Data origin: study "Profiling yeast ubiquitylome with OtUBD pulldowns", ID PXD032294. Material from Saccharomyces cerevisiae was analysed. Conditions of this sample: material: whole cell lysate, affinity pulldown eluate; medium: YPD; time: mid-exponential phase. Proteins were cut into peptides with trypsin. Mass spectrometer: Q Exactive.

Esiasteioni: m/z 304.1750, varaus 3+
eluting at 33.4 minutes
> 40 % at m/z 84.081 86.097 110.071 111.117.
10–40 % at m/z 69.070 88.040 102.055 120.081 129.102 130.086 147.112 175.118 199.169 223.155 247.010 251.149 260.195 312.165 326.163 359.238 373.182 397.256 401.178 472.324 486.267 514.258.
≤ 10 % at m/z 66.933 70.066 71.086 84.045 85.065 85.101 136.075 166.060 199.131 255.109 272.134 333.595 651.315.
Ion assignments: 84.045 (imm. E-H2O); 84.081 (imm. K-NH3); 86.097 (imm. L/I); 88.040 (a1); 102.055 (imm. E); 110.071 (imm. H); 129.102 (y1-H2O); 130.086 (y1-NH3); 147.112 (y1); 199.131 (y3++); 223.155 (int. IH-CO); 251.149 (int. IH); 255.109 (b2-NH3); 260.195 (y2); 272.134 (b2); 326.163 (b5++); 373.182 (a3); 397.256 (y3); 401.178 (b3); 486.267 (a4); 514.258 (b4); 651.315 (b5)
Rank 1: DREIHIK (prob. 99%)
Calculated mass: 909.5032 Da
Mass error: -0.0 ppm
Share of listed intensity explained: 71%
Bonds covered: 5 of 6
Protein match: Single-stranded nucleic acid-binding protein (SBP1, P10080)
Location: 109-115
Observed mass: 909.503 Da
Order not shown by the fragments: D1-R2